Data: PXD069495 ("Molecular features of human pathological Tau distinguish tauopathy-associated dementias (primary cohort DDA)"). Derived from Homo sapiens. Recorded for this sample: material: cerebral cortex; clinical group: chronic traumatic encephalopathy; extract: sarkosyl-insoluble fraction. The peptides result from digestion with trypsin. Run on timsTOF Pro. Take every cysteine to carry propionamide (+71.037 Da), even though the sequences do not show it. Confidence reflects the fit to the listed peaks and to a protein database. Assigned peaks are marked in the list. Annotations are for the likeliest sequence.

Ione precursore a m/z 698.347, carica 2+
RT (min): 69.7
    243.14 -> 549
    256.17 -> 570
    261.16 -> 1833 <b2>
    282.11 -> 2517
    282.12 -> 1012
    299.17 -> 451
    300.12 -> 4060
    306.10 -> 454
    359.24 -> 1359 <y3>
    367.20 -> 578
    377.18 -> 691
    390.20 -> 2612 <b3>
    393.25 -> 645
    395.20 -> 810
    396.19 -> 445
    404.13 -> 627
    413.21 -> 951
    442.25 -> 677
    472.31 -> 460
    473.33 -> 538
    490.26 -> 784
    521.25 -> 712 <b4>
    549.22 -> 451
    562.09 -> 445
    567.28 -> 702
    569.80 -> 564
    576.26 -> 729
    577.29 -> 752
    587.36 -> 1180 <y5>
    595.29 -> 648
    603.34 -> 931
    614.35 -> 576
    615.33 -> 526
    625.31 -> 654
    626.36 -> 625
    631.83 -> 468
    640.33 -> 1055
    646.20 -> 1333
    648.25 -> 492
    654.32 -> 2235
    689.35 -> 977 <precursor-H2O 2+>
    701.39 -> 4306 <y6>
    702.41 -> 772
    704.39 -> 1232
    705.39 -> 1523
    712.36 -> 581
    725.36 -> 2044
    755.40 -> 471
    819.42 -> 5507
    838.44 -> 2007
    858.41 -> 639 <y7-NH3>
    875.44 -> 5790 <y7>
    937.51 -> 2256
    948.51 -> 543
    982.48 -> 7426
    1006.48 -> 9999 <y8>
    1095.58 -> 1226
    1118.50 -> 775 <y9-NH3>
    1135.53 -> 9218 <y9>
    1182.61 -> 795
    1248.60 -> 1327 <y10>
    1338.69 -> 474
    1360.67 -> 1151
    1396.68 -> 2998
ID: FLEMCNDLLAR
ID confidence: 99%
Modifications: only the fixed ones
Chemical formula: C60H98N16O18S2
Theoretical neutral mass: 1394.6686 Da
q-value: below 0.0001
From protein: Heat shock 70 kDa protein 4 (HSPA4, P34932)
Species: Homo sapiens
Likely also present: DPSIYDTLESVR (2+, m/z 697.85): b3 300.12, y4 490.26, y7 819.42, y8 982.48, y9 1095.58